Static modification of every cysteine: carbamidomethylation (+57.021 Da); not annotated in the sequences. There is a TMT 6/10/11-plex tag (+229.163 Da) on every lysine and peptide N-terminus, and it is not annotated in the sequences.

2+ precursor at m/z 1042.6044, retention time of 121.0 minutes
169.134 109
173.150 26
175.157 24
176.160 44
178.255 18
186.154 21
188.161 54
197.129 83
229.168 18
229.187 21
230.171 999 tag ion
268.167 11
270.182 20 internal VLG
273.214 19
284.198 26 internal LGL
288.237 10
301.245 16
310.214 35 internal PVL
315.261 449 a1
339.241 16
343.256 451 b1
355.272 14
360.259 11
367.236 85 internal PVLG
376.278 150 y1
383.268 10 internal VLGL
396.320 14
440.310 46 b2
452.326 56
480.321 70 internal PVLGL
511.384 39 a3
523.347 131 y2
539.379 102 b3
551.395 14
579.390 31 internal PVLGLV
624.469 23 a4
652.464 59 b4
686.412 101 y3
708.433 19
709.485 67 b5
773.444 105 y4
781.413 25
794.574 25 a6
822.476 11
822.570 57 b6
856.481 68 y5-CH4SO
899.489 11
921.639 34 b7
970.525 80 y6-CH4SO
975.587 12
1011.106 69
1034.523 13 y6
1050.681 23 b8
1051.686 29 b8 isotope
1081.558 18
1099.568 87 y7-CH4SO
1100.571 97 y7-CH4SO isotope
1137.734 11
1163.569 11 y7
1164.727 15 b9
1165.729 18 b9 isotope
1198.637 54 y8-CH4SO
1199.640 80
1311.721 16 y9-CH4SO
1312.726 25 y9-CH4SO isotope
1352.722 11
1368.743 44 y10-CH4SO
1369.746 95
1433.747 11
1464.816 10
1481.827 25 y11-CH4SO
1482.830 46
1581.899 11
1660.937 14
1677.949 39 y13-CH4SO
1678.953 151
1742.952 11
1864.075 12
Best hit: IPVLGLVENM[Oxidation]SYFK - 0.99
Molecular formula: C92[13C]8H160N18[15N]2O25S
Explained intensity: 75%
From protein: Iron-sulfur cluster carrier protein (Dhaf_1985, B8FRB0)
Precursor neutral mass: 2083.194 Da
Residues the ladder does not order: none

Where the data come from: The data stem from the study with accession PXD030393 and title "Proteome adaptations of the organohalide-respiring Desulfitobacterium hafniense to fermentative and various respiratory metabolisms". Material from Desulfitobacterium hafniense DCB-2 was analysed. The sample: strain: DCB-2; material: cells; extract: OFF-Gel peptide fraction; fraction: 07. Digest: trypsin. Precursors were fragmented using HCD; instrument: Orbitrap Fusion Lumos.